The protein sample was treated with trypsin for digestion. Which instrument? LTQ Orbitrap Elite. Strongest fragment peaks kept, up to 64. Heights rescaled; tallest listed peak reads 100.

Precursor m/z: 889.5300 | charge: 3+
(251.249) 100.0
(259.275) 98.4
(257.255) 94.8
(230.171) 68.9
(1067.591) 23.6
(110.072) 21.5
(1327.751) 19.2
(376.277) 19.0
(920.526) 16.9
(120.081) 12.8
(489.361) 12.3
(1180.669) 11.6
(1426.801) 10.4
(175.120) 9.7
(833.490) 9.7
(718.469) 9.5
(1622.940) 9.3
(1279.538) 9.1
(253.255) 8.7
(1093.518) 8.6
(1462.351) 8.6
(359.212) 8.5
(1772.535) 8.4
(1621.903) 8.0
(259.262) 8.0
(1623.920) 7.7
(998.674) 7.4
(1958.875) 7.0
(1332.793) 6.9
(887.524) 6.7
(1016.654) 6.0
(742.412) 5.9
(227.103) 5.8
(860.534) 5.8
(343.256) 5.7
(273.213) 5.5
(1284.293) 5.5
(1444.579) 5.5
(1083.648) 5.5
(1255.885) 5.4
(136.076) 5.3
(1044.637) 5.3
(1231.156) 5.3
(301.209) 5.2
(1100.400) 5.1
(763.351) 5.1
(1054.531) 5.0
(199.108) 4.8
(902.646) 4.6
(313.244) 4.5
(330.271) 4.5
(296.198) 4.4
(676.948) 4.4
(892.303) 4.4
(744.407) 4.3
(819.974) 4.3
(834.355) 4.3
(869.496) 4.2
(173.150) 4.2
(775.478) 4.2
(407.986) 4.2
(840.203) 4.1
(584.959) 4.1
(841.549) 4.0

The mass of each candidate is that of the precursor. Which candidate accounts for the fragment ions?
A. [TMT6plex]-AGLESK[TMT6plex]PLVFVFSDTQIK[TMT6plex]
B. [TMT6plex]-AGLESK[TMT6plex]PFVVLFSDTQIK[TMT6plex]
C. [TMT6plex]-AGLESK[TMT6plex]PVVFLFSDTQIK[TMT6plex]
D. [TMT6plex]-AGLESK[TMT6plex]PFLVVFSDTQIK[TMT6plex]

C, [TMT6plex]-AGLESK[TMT6plex]PVVFLFSDTQIK[TMT6plex].

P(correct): 0.99
Peak labels:
imm F 120.081
intact tag 230.171
a1 273.213
int(PVV) 296.198
b1 301.209
y1 376.277
y2 489.361
y4 718.469
y5 833.490
y6 920.526
a6 1016.654
b6 1044.637
y7 1067.591
y8 1180.669
y9 1327.751
y10 1426.801
y12 1622.940